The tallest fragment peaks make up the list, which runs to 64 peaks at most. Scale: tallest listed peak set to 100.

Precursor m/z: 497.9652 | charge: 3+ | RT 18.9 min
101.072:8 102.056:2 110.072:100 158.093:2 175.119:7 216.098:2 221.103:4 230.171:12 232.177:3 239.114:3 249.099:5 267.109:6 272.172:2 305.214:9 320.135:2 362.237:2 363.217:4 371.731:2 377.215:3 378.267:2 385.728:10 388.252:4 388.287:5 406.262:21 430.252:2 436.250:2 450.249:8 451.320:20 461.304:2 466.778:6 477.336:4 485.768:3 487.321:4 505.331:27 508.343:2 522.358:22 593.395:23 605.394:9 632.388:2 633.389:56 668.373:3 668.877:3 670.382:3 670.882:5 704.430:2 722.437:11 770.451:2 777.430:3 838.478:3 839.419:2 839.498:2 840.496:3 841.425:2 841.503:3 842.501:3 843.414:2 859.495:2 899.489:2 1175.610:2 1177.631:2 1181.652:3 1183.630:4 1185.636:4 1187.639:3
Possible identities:
* [TMTpro]-TVQHEAAK[TMTpro] (prob. 99%)
Mods: a TMTpro tag on the N-terminus and a TMTpro tag on K8 | Molecular formula: C53[13C]14H112N14[15N]4O19 | Mass error: +2.4 ppm | Intensity explained: 76% | Bond coverage: 7 of 7 | Measured neutral mass: 1490.874 Da | Residues the ladder does not order: none
Peak identities:
* 101.072 = Q immonium
* 102.056 = E immonium
* 110.072 = H immonium
* 239.114 = HE-CO internal
* 249.099 = HE-H2O internal
* 267.109 = HE internal
* 305.214 = intact tag
* 377.215 = b4-NH3 2+
* 378.267 = a1
* 385.728 = b4 2+
* 406.262 = b1
* 430.252 = y5 2+
* 450.249 = b5 2+
* 451.320 = y1
* 477.336 = a2
* 485.768 = b6 2+
* 487.321 = b2-H2O
* 505.331 = b2
* 522.358 = y2
* 593.395 = y3
* 605.394 = a3
* 633.389 = b3
* 704.430 = y4-H2O
* 722.437 = y4
* 770.451 = b4
* 859.495 = y5
* 899.489 = b5

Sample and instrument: The sample was obtained from Arabidopsis thaliana. Sample details: material: seedlings; medium: MS solid medium. Proteins were proteolysed with trypsin. Run on Q Exactive HF, fragmented with HCD.